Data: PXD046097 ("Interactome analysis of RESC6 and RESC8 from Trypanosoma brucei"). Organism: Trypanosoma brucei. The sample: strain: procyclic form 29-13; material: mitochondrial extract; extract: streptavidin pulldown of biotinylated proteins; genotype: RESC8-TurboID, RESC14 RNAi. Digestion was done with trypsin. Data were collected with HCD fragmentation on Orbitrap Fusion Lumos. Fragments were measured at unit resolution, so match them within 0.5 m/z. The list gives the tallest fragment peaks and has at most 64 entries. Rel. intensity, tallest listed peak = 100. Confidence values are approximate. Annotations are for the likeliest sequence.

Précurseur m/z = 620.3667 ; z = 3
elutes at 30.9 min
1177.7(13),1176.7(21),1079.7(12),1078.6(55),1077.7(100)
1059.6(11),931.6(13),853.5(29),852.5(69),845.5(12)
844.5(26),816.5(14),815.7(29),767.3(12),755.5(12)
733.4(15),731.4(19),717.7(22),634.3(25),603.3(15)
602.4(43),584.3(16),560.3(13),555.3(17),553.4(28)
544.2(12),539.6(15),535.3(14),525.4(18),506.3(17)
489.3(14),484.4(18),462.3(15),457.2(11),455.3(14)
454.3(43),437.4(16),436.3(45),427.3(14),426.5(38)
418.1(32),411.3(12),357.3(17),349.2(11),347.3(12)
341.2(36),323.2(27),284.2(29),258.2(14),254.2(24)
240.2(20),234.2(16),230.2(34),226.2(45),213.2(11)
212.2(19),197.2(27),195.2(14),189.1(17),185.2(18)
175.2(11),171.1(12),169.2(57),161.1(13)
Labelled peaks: y2 = 234.2, y3 = 347.3, y4 = 484.4, y5 = 555.3, y7 = 755.5, y8 = 852.5, y10 = 1077.7, y10^2 = 539.6, y11 = 1176.7, y14^2 = 717.7, y15^2 = 767.3, y16^2 = 815.7, b2 = 230.2, b4 = 426.5, y10-H2O = 1059.6, b2-H2O = 212.2, b4 iso1 = 427.3, y8 iso1 = 853.5, y10 iso1 = 1078.6, y11 iso1 = 1177.7
Suggested sequence: TKPVGSIVPKPAEAHLSK
Chance of being right: 0.99
Other contenders: nothing close
Modifications: none
Calculated mass: 1858.0676 Da
Mass error: +5.7 ppm
Bond coverage: 11 of 17
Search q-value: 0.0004
Source protein: Uncharacterized protein (Tb10.389.1160, Q388Z1)
Position in protein: 180-197
Neutral mass: 1858.078 Da
Order taken from the database: T1-K2, G5-I7, P9-K10, A12-E13, S17-K18